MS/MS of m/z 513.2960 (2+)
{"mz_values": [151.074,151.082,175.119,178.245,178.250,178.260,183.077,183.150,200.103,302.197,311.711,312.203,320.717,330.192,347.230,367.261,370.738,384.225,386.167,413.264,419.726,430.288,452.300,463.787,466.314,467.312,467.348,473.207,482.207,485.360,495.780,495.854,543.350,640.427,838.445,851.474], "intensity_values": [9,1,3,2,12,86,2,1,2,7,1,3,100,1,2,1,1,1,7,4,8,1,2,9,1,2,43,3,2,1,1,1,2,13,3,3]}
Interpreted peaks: 175.119 -> y1 | 430.288 -> y3 | 640.427 -> y5 | 320.717 -> y5 2+ | 200.103 -> b2 | 386.167 -> b4 | 851.474 -> b8 | 413.264 -> y3-NH3 | 312.203 -> y5-NH3 2+ | 183.077 -> b2-NH3 | 466.314 -> int PLVR
Peptide: AQADPLVRR (near certain)
Chemical formula: C43H76N16O13
Monoisotopic mass: 1024.5778 Da
Explained intensity: 41%
From protein: Caprin-1 (CAPRIN1, Q14444)
Location: 348-356
Organism: Homo sapiens
Order taken from the database: A1-Q2, A3-D4, P5-L6, V7-R8

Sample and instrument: Material from Homo sapiens was analysed. Recorded for this sample: material: brain tumor tissue; clinical group: medulloblastoma; extract: HLA class I immunoprecipitation (W6/32). These peptides were analyzed without prior protease digestion. These are CID spectra acquired on Orbitrap Fusion Lumos.